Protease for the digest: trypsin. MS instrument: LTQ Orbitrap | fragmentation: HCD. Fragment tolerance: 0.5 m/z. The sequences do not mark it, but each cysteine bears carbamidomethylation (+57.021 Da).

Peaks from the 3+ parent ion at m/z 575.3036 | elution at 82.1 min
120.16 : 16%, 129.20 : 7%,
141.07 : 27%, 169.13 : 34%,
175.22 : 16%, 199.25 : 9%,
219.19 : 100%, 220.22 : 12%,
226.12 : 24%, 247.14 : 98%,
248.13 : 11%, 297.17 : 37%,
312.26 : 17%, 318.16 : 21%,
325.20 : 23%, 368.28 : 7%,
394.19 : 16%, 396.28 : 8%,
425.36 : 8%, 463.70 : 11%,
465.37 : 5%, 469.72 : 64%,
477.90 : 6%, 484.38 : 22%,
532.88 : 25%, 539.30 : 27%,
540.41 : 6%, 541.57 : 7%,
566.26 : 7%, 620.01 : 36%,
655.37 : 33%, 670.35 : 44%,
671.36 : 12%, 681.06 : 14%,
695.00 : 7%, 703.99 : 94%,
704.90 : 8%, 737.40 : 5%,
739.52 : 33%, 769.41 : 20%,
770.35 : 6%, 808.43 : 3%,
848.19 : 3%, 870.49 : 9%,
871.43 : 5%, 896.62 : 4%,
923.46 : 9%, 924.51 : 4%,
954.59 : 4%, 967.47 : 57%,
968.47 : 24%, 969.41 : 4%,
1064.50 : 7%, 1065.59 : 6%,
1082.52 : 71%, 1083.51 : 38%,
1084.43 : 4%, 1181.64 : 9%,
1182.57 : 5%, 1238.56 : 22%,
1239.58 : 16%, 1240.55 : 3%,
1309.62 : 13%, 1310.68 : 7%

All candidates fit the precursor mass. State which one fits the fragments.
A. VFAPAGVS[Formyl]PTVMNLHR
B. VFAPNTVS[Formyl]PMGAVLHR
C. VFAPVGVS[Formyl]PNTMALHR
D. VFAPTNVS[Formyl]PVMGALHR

A; VFAPAGVS[Formyl]PTVMNLHR.

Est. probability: 90%
Peak assignments:
immonium F 120.16
y1 175.22
a2 219.19
b2 247.14
y2 312.26
b3 318.16
y3 425.36
y13³⁺ or b10-H2O²⁺ 469.72
y8²⁺ 484.38
y9-H2O²⁺ 532.88
y4 539.30
y4 M+1 540.41
y11²⁺ 620.01
y12²⁺ 655.37
y5 670.35
y5 M+1 671.36
y13-H2O²⁺ 695.00
y13²⁺ 703.99
y14²⁺ 739.52
y6 769.41
y6 M+1 770.35
y7 870.49
y7 M+1 871.43
y8 967.47
y8 M+1 968.47
y9-H2O 1064.50
y9-H2O M+1 1065.59
y9 1082.52
y9 M+1 1083.51
y10 1181.64
y10 M+1 1182.57
y11 1238.56
y11 M+1 1239.58
y12 1309.62
y12 M+1 1310.68